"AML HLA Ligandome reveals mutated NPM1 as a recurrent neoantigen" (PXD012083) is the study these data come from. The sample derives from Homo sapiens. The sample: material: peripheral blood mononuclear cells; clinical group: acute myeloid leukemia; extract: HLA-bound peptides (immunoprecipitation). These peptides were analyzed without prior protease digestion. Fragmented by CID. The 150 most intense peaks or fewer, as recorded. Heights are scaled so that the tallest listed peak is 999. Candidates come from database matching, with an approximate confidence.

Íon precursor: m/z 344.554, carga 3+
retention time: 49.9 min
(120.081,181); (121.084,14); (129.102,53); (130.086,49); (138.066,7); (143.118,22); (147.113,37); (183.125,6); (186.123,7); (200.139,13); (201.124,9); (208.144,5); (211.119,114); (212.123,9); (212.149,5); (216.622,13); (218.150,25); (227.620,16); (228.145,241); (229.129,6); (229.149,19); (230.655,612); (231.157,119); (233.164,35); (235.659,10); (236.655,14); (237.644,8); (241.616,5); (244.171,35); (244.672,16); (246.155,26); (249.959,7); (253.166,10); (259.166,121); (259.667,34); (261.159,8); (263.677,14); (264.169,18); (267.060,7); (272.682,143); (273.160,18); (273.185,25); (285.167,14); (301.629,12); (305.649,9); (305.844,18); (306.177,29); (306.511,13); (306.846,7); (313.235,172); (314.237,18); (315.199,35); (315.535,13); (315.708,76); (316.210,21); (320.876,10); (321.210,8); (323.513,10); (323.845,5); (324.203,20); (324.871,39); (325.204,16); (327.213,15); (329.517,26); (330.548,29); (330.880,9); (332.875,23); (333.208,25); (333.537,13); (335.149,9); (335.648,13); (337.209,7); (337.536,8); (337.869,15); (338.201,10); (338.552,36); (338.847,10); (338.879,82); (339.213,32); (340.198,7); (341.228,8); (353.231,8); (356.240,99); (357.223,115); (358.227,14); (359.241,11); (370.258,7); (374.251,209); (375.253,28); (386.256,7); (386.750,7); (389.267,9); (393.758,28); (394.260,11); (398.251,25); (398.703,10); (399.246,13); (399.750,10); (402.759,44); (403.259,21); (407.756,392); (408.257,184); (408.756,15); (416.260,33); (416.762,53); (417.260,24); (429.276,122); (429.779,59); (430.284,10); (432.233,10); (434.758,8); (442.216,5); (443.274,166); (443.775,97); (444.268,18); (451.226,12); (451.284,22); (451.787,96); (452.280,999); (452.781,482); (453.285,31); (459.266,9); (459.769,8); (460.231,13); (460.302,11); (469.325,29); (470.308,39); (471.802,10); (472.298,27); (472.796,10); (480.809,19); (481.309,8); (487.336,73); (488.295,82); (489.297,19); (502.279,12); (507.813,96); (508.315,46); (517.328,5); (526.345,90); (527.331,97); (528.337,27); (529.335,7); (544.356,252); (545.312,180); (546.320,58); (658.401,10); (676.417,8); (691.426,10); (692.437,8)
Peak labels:
- y1, 147.113
- y2, 218.150
- y3, 374.251
- y4, 487.336
- y4++, 244.171
- y5, 544.356
- y5++, 272.682
- y6, 691.426
- y7++, 402.759
- y8++, 480.809
- y8+++, 320.876
- b2, 228.145
- b3, 341.228
- b4, 488.295
- b5++, 273.160
- b6, 658.401
- b7++, 407.756
- b8++, 443.274
- y1-H2O, 129.102
- y1-NH3, 130.086
- y2-H2O, 200.139
- y2-NH3, 201.124
- y3-H2O, 356.240
- y3-NH3, 357.223
- y4-H2O, 469.325
- y4-NH3, 470.308
- y4-NH3++, 235.659
- y5-NH3, 527.331
- y5-NH3++, 264.169
- y8-NH3++, 472.298
- b2-NH3, 211.119
- b3-NH3, 324.203
- b7-NH3++, 399.246
- b8-NH3++, 434.758
- a3, 313.235
- a4, 460.302
- p-H2O+++, 338.552
- p-NH3+++, 338.879
- internal LF-CO, 233.164
- internal LF, 261.159
- internal GIR, 327.213
- internal GIRA, 398.251
- internal RLF, 417.260
- immonium F, 120.081
- immonium F 13C, 121.084
- b2-NH3 13C, 212.123
- b2 13C, 229.149
- y4++ 13C, 244.672
- y5++ 13C, 273.185
- a3 13C, 314.237
- y8+++ 13C, 321.210
- p-NH3+++ 13C, 339.213
- y3-NH3 13C, 358.227
- y3 13C, 375.253
- b7-NH3++ 13C, 399.750
- y7++ 13C, 403.259
- b7++ 13C, 408.257
- b7++ 13C2, 408.756
- b8++ 13C, 443.775
- y8-NH3++ 13C, 472.796
- y8++ 13C, 481.309
- b4 13C, 489.297
- y5-NH3 13C, 528.337
Candidate: ARLFGIRAK (confidence 99%)
Modifications: none
Theoretical neutral mass: 1030.6400 Da
Explained intensity: 47%
Bonds covered: 8 of 8